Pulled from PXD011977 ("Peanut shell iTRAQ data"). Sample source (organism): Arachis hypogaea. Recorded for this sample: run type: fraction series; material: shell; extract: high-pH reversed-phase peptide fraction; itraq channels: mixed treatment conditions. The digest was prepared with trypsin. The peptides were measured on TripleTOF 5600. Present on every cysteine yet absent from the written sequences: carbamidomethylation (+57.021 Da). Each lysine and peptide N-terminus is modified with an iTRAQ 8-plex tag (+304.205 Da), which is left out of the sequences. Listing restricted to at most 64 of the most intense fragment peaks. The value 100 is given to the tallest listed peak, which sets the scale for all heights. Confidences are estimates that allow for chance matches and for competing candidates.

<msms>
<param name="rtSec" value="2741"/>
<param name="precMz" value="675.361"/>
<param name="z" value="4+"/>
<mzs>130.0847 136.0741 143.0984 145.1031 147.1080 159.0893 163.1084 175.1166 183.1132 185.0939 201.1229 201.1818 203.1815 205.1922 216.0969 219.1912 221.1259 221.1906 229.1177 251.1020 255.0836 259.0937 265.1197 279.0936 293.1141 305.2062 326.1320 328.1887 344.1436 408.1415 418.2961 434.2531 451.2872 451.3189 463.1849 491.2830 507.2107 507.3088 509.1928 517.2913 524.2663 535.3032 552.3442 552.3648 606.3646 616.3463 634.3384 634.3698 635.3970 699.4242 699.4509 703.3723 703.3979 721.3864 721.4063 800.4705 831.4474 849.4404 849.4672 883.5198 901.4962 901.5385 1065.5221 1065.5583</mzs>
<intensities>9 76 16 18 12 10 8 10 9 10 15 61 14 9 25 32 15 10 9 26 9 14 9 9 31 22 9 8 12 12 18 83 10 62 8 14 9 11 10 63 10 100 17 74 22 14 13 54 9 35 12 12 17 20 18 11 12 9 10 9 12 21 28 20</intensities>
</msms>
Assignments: b2 535.3032; b1 434.2531; Imm-Y 136.0741; y2 552.3648; b2-H2O 517.2913; y1 451.3189; b3 634.3698; y3 699.4242; int(YE) 293.1141; b7 1065.5221; int(SQ) 216.0969; a3 606.3646; y5 901.5385; b4 721.4063; b4-H2O 703.3979; int(TV) 201.1229; int(EVD) 344.1436; int(DYE) 408.1415; b5-H2O 831.4474; y4 800.4705; a2 507.3088; b5 849.4672; int(DYEV) 507.2107; y5-H2O 883.5198; int(EVD-H2O) 326.1320; int(EV) 229.1177; int(YE-CO) 265.1197; int(TV-H2O) 183.1132; int(VDL) 328.1887
Match: ETVSQTDYEVDLITTFTK, secure, 99%
PTMs: only the fixed ones
Molecular formula: C106[13C]14H192N26[15N]2O41
Calculated mass: 2697.4210 Da
Share of listed intensity explained: 62%
Bonds covered: 11 of 17
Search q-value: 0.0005
Residues whose order the peaks leave open: T6-D7, Y8-I13